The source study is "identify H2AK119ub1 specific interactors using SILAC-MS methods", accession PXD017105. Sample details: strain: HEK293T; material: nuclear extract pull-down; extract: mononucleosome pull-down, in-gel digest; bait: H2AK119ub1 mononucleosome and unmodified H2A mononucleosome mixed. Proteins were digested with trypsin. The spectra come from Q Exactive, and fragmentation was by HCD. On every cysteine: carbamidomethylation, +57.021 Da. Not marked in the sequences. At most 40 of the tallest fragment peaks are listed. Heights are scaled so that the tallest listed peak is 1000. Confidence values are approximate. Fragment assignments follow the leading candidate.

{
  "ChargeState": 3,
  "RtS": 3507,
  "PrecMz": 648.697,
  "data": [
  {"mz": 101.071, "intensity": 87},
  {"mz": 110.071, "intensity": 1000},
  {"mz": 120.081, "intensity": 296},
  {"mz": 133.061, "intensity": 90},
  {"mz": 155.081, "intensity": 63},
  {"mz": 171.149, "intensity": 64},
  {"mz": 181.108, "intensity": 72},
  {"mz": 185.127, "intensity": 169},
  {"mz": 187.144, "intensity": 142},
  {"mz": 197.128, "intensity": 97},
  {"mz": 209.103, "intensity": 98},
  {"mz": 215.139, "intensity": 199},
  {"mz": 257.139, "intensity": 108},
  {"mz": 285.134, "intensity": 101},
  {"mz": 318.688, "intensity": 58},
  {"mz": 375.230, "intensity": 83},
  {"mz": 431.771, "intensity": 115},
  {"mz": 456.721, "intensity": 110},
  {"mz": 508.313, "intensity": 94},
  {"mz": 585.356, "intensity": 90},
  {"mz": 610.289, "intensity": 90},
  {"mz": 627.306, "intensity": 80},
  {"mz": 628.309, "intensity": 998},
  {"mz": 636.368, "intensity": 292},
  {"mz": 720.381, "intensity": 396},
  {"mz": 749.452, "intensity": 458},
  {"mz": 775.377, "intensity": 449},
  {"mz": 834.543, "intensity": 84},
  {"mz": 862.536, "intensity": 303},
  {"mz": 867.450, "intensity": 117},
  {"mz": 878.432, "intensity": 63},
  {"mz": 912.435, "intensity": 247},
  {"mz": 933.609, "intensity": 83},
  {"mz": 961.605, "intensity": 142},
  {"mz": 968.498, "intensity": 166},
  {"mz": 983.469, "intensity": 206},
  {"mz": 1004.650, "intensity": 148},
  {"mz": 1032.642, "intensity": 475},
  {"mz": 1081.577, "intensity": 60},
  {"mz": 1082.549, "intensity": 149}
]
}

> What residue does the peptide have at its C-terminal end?
Arginine, symbol R.

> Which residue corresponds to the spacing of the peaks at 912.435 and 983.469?
Observed difference: 71.034. Matching residue: alanine (A). Residue mass: 71.037.

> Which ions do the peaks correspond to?
y1+ at 185.127; y5+ at 628.309; y6+ at 775.377; y7+ at 912.435; y7++ at 456.721; y8+ at 983.469; y9+ at 1082.549; b4+ at 508.313; b5+ at 636.368; b5++ at 318.688; b6+ at 749.452; b6++ at 375.230; b7+ at 862.536; b7++ at 431.771; b8+ at 961.605; b9+ at 1032.642; b10++ at 585.356; a7+ at 834.543; a8+ at 933.609; a9+ at 1004.650; int(AH-CO) at 181.108; int(AH) at 209.103; int(HF-CO) at 257.139; int(HF) at 285.134; immonium Q at 101.071; immonium H at 110.071; immonium F at 120.081

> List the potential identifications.
R(+10)VLEQLIVAHFPMQSR(+10) [firm]

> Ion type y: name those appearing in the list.
y1, y5, y6, y7, y8 and y9.

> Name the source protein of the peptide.
DNA-dependent protein kinase catalytic subunit (PRKDC, P78527), residues 1712 to 1727.

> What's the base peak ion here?
At m/z 110.071: immonium H, corresponding to the immonium ion of histidine.